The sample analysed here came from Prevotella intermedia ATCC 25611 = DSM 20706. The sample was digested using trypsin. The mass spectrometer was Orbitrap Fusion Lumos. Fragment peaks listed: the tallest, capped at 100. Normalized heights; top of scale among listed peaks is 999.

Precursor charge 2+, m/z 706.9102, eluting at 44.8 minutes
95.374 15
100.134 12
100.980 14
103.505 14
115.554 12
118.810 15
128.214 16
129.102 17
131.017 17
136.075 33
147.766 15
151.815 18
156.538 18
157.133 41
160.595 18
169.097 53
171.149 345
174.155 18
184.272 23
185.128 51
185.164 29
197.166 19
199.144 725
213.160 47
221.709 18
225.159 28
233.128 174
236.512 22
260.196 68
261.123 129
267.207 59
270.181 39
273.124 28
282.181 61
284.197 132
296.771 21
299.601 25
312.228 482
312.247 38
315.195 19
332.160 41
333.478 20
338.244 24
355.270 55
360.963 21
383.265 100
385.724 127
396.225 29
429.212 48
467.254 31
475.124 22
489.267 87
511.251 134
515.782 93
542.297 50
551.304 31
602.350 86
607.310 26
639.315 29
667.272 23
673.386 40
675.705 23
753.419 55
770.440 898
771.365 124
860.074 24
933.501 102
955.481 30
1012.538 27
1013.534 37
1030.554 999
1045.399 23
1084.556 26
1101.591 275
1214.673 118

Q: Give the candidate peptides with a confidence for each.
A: VVIAPYPAINDLK
P(correct): 0.99
Close rivals: n/a

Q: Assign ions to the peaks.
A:
260.20: y2
489.27: y4
602.35: y5
673.39: y6
770.44: y7
385.72: y7 2+
933.50: y8
467.25: y8 2+
1030.55: y9
515.78: y9 2+
1101.59: y10
551.30: y10 2+
1214.67: y11
199.14: b2
312.23: b3
383.27: b4
129.10: y1-H2O
753.42: y7-NH3
1012.54: y9-H2O
1013.53: y9-NH3
1084.56: y10-NH3
542.30: y10-H2O 2+
171.15: a2
355.27: a4
157.13: IA-CO internal
169.10: AP internal
185.13: IA internal
185.16: VI-CO internal
213.16: VI internal
233.13: PY-CO internal
261.12: PY internal
282.18: IAP internal
284.20: VIA internal
332.16: APY internal
396.23: PAIN internal
429.21: APYP internal
511.25: PAIND internal
136.08: immonium Y

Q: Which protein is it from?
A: Adhesin (CUB97_09150, A0A2M8MB51), residues 664 to 676; the same sequence is also encoded elsewhere (other genes: 12).

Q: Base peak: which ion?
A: m/z 1030.554, ion y9, the last 9 residues (PYPAINDLK), charge 1+.

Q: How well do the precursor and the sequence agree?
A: The deviation from the calculated m/z of 706.9110 is -1.2 ppm.